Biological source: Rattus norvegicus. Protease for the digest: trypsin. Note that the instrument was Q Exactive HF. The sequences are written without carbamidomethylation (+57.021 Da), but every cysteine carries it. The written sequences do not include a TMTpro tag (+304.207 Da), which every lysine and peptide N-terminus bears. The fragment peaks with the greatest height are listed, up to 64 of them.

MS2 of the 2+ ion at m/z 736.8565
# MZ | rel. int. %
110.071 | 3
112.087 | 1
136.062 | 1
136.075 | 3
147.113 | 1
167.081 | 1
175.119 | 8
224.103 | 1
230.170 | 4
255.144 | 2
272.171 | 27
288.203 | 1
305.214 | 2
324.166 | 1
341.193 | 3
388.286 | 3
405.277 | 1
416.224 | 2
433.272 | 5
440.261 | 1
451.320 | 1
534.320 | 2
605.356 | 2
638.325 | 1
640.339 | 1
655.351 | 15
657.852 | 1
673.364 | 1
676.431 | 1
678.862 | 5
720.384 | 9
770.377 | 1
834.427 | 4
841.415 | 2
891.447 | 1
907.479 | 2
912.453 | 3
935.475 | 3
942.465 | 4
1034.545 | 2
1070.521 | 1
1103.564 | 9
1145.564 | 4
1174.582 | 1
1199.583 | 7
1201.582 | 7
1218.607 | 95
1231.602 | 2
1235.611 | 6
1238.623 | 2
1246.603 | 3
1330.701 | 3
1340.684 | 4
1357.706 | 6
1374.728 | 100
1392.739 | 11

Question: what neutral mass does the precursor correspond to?
Using (m/z − 1.00728) × 2, the mass is 1471.698 Da.

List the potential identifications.
QTADNTVS(ph)PR
Estimated probability: 0.99
Could also be: none in contention

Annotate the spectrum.
112.087 = imm(R-NH3) | 175.119 = y1+ | 255.144 = y2-NH3+ | 272.171 = y2+ | 305.214 = cleaved tag | 341.193 = y3-H3PO4+ | 405.277 = a1+ | 433.272 = b1+ | 440.261 = y4-H3PO4+ | 534.320 = b2+ | 605.356 = b3+ | 655.351 = y6-H3PO4+ | 720.384 = b4+ | 770.377 = y7-H3PO4+ | 834.427 = b5+ | 841.415 = y8-H3PO4+ | 907.479 = a6+ | 935.475 = b6+ | 942.465 = y9-H3PO4+ | 1034.545 = b7+ | 1103.564 = b8-H3PO4+

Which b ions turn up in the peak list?
b1, b2, b3, b4, b5, b6 and b7.

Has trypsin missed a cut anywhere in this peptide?
No missed cleavages.

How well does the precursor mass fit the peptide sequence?
The theoretical value, m/z 736.8569, yields a relative error of -0.6 ppm.

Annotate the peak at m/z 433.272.
m/z 433.272 corresponds to b1+, i.e. the first residue (Q), charge 1+.